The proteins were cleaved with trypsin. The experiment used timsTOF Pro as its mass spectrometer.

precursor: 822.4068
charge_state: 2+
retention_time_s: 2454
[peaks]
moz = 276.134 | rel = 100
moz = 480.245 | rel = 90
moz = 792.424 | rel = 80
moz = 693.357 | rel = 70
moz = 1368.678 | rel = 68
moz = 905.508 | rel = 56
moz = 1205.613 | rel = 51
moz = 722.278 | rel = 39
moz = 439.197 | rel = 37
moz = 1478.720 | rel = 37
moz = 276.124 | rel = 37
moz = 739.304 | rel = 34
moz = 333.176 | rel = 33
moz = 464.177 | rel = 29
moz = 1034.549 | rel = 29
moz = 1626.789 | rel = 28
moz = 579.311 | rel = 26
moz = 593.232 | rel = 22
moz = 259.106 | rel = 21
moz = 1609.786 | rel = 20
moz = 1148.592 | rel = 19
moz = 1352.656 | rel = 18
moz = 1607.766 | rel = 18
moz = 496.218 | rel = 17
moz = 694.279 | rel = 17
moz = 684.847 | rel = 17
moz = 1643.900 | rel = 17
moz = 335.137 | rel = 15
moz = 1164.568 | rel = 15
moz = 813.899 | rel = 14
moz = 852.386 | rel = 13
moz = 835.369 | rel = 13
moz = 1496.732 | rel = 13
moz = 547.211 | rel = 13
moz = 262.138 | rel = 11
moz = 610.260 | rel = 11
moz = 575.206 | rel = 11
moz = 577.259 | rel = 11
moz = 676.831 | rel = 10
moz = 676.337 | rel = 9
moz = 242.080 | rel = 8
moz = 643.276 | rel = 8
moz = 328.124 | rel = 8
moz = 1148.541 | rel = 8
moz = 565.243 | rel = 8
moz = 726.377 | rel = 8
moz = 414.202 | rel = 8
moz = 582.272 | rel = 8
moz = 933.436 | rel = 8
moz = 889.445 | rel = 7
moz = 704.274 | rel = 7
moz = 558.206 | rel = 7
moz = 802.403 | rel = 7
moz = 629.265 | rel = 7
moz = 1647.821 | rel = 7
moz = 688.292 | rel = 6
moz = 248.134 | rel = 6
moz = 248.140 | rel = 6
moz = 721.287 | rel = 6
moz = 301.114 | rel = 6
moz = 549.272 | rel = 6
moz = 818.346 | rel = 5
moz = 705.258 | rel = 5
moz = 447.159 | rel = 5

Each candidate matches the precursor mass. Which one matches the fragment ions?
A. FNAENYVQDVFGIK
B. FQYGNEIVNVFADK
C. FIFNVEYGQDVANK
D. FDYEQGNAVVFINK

B, peptide FQYGNEIVNVFADK.

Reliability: 0.99
Annotated peaks:
m/z 262.14: y2
m/z 333.18: y3
m/z 480.25: y4
m/z 579.31: y5
m/z 693.36: y6
m/z 792.42: y7
m/z 905.51: y8
m/z 1034.55: y9
m/z 1148.59: y10
m/z 1205.61: y11
m/z 1368.68: y12
m/z 684.85: y12++
m/z 1496.73: y13
m/z 276.13: b2
m/z 439.20: b3
m/z 496.22: b4
m/z 610.26: b5
m/z 739.30: b6
m/z 852.39: b7
m/z 1164.57: b10
m/z 1478.72: y13-H2O
m/z 259.11: b2-NH3
m/z 593.23: b5-NH3
m/z 721.29: b6-H2O
m/z 722.28: b6-NH3
m/z 933.44: b8-H2O
m/z 248.14: a2
m/z 813.90: prec-NH3++
m/z 301.11: int(GNE)
m/z 335.14: int(YGN)
m/z 464.18: int(YGNE)